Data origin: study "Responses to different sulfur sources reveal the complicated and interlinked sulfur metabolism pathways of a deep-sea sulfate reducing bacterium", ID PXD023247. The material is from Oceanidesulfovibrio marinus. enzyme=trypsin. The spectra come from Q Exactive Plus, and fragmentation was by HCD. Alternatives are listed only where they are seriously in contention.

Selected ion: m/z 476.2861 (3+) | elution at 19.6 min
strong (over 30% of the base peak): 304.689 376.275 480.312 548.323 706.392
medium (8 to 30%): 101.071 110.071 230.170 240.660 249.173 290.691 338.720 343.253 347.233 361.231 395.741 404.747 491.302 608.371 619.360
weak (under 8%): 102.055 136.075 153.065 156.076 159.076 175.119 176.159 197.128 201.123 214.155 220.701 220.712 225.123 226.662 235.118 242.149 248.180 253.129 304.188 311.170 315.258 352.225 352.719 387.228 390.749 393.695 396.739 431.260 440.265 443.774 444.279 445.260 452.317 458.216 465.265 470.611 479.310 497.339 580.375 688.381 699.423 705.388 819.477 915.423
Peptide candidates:
- [+229.1629]-LHQLSAGDK[+229.1629] (prob. 0.99)
Elemental formula: C57[13C]8H109N15[15N]2O18 | Theoretical neutral mass: 1425.8346 Da | Error: +1.3 ppm | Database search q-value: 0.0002 | Protein: Hydrogenase (DQK91_21740, A0A6P1ZBM7) | Location: 89-97 | Taxon: Oceanidesulfovibrio marinus
Identified fragments:
  101.071 Q immonium
  110.071 H immonium
  159.076 internal SA
  201.123 internal LS
  214.155 internal QL-CO
  230.170 cleaved tag
  240.660 b2++
  242.149 internal QL
  304.689 b3++
  315.258 a1+
  343.253 b1+
  352.225 b4-H2O++
  352.719 b4-NH3++
  361.231 b4++
  376.275 y1+
  395.741 b5-H2O++
  404.747 b5++
  431.260 b6-H2O++
  440.265 b6++
  452.317 a2+
  465.265 y7-H2O++
  470.611 p-NH3+++
  480.312 b2+
  491.302 y2+
  548.323 y3+
  580.375 a3+
  608.371 b3+
  619.360 y4+
  688.381 y5-H2O+
  706.392 y5+
  819.477 y6+